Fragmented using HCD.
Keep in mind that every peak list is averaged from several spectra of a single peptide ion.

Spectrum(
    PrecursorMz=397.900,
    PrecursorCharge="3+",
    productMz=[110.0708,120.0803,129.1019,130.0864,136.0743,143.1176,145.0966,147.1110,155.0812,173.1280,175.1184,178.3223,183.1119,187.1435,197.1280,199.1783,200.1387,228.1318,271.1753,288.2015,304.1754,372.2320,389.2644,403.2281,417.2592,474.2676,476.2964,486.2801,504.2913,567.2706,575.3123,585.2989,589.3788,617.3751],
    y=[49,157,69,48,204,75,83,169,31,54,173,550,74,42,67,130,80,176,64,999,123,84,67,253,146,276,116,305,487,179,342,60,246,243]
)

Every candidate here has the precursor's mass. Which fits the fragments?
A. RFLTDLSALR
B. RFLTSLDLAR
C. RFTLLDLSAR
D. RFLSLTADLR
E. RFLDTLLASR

D

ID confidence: 0.99
Annotation: 120.0803 imm. F; 175.1184 y1; 271.1753 y2-NH3; 288.2015 y2; 304.1754 b2; 389.2644 a3; 403.2281 y3; 417.2592 b3; 474.2676 y4; 476.2964 a4; 486.2801 b4-H2O; 504.2913 b4; 575.3123 y5; 589.3788 a5; 617.3751 b5